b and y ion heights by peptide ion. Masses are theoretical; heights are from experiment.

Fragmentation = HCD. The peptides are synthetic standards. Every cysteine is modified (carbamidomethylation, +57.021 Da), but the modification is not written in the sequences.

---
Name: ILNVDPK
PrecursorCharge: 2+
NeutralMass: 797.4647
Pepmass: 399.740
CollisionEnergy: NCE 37
productMz: [147.113, 227.175, 244.166, 341.218, 359.193, 458.261, 572.304, 685.388]
i: [17, 7, 100, 3, 4, 2, 6, 5]
label: ["y1", "b2", "y2", "b3", "y3", "y4", "y5", "y6"]

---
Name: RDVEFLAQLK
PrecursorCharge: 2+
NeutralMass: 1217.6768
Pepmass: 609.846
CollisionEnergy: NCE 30
productMz: [147.113, 260.197, 272.135, 324.161, 380.703, 388.255, 416.222, 459.293, 480.251, 500.246, 536.793, 572.377, 647.315, 719.445, 760.399, 831.436, 947.556, 959.495, 1062.583, 1072.579]
i: [40, 45, 5, 1, 17, 8, 28, 13, 4, 11, 3, 4, 27, 5, 48, 58, 4, 100, 3, 36]
label: ["y1", "y2", "b2", "b5^2", "b6^2", "y3", "b7^2", "y4", "b8^2", "b4", "b9^2", "y5", "b5", "y6", "b6", "b7", "y8", "b8", "y9", "b9"]

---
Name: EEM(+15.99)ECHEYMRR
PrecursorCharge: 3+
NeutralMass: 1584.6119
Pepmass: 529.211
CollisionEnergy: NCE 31
productMz: [175.119, 259.092, 313.166, 377.687, 446.216, 526.232, 590.753, 625.324, 664.271, 706.257, 728.792]
i: [16, 10, 14, 15, 37, 63, 65, 2, 100, 2, 18]
label: ["y1", "b2", "y4^2", "y5^2", "y6^2", "y7^2", "y8^2", "y4", "y9^2", "b10^2", "y10^2"]

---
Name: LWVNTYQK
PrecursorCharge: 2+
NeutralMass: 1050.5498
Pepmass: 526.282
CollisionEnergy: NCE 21
productMz: [147.113, 275.171, 300.171, 376.701, 399.239, 438.235, 469.740, 513.282, 539.282, 614.330, 653.325, 752.394, 777.393, 905.452, 938.473]
i: [4, 2, 56, 1, 6, 2, 8, 1, 4, 1, 24, 100, 1, 2, 14]
label: ["y1", "y2", "b2", "y6^2", "b3", "y3", "y7^2", "b4", "y4", "b5", "y5", "y6", "b6", "b7", "y7"]

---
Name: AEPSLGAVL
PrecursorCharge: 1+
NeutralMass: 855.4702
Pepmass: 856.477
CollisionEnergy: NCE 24
productMz: [132.102, 201.087, 231.170, 298.140, 359.229, 385.172, 472.313, 498.256, 555.277, 559.345, 626.314, 656.398, 725.383, 785.440]
i: [1, 1, 1, 1, 1, 1, 4, 8, 6, 1, 40, 52, 100, 1]
label: ["y1", "b2", "y2", "b3", "y4", "b4", "y5", "b5", "b6", "y6", "b7", "y7", "b8", "y8"]

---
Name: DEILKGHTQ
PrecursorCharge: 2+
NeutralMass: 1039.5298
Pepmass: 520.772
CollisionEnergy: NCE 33
productMz: [147.076, 245.077, 248.124, 285.653, 342.195, 358.161, 385.183, 397.214, 398.737, 442.204, 447.738, 463.259, 471.245, 570.299, 599.340, 656.361, 683.383, 793.420, 796.468, 894.468]
i: [75, 100, 34, 1, 9, 36, 7, 8, 27, 23, 11, 13, 5, 46, 2, 3, 47, 10, 20, 5]
label: ["y1", "b2", "y2", "y5^2", "y6^2", "b3", "y3", "b7^2", "y7^2", "y4", "b8^2", "y8^2", "b4", "y5", "b5", "b6", "y6", "b7", "y7", "b8"]

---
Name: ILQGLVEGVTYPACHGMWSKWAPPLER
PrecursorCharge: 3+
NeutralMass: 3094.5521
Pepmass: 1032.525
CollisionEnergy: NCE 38
productMz: [175.119, 227.175, 412.255, 514.298, 611.351, 682.388, 868.468, 961.961, 996.562, 1083.595, 1269.674, 1457.736, 1594.795, 1922.915]
i: [51, 18, 25, 10, 100, 27, 30, 14, 13, 24, 18, 21, 9, 9]
label: ["y1", "b2", "b4", "y4", "y5", "y6", "y7", "y16^2", "y8", "y9", "y10", "y12", "y13", "y16"]

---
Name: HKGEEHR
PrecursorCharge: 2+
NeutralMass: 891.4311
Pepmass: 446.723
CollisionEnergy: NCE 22
productMz: [175.119, 266.161, 312.178, 378.193, 441.220, 581.268, 627.284, 718.327, 755.379]
i: [16, 43, 30, 32, 5, 18, 100, 14, 30]
label: ["y1", "b2", "y2", "y6^2", "y3", "b5", "y5", "b6", "y6"]

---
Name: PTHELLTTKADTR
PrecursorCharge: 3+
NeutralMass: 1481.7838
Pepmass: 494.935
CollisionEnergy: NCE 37
productMz: [175.119, 199.108, 276.167, 295.666, 336.167, 346.190, 346.192, 391.194, 396.714, 396.716, 453.256, 462.231, 465.209, 509.798, 574.320, 578.293, 590.326, 604.320, 642.849, 691.373, 691.377, 693.373, 792.421, 792.425, 905.505, 1018.589, 1147.632]
i: [10, 8, 100, 4, 2, 1, 1, 5, 2, 2, 1, 25, 12, 1, 2, 13, 14, 1, 5, 20, 20, 3, 19, 19, 9, 9, 8]
label: ["y1", "b2", "y2", "y5^2", "b3", "y6^2", "b6^2", "y3", "y7^2", "b7^2", "y8^2", "y4", "b4", "y9^2", "y10^2", "b5", "y5", "b11^2", "y11^2", "y6", "b6", "y12^2", "y7", "b7", "y8", "y9", "y10"]

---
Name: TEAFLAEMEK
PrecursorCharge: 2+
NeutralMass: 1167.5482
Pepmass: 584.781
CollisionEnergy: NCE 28
productMz: [147.113, 231.098, 302.135, 407.196, 536.238, 607.276, 720.360, 867.428, 938.465, 1067.508]
i: [22, 59, 27, 8, 7, 33, 38, 37, 100, 6]
label: ["y1", "b2", "b3", "y3", "y4", "y5", "y6", "y7", "y8", "y9"]

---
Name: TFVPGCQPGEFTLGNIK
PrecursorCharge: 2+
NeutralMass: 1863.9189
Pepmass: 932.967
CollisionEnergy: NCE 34
productMz: [147.113, 249.123, 260.197, 348.192, 374.240, 431.261, 538.293, 544.345, 682.337, 759.375, 792.461, 808.909, 921.504, 978.525, 1075.578, 1203.637, 1363.667, 1420.689, 1517.742]
i: [9, 72, 7, 3, 3, 21, 3, 9, 2, 31, 13, 7, 6, 12, 100, 2, 2, 11, 29]
label: ["y1", "b2", "y2", "b3", "y3", "y4", "y10^2", "y5", "y12^2", "y14^2", "y7", "y15^2", "y8", "y9", "y10", "y11", "y12", "y13", "y14"]